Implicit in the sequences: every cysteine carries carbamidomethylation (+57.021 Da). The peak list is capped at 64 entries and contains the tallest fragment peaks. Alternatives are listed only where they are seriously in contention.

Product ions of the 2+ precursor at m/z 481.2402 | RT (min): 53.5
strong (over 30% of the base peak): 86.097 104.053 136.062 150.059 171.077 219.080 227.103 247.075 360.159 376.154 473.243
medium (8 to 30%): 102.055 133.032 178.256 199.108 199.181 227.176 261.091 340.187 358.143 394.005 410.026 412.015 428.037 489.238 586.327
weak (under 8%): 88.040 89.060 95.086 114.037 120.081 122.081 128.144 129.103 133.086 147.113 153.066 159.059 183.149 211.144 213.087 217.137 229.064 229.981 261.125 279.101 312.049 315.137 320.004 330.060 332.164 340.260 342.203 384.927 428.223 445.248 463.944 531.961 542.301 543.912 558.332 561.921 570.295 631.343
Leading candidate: DMIILPEM 0.99
PTMs: none
Calculated monoisotopic mass: 960.4660 Da
Share of listed intensity explained: 69%
Cleavages seen: 6 of 7
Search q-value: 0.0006
From protein: Small ribosomal subunit protein uS19 (RPS15, P62841)
Species: Homo sapiens
Measured neutral mass: 960.466 Da
Order not fixed by the main ion series: D1-M2
Annotated peaks: 86.097 [imm(L/I)], 88.040 [a1+], 102.055 [imm(E)], 104.053 [imm(M)], 150.059 [y1+], 183.149 [internal-LP-CO], 199.108 [internal-PE-CO], 199.181 [internal-II-CO], 211.144 [internal-LP], 219.080 [a2+], 227.103 [internal-PE], 227.176 [internal-II], 229.064 [b2-H2O+], 247.075 [b2+], 261.091 [y2-H2O+], 279.101 [y2+], 332.164 [a3+], 340.187 [internal-LPE], 340.260 [internal-IIL], 358.143 [y3-H2O+], 360.159 [b3+], 376.154 [y3+], 445.248 [a4+], 473.243 [b4+], 489.238 [y4+], 558.332 [a5+], 586.327 [b5+]

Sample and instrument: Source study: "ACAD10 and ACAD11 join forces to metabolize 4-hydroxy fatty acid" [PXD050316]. This one is from Homo sapiens. Conditions of this sample: material: cell lysate affinity pull-down; extract: anti-HA pull-down. Proteolytic enzyme: trypsin. Data were collected with HCD fragmentation on Orbitrap Fusion Lumos.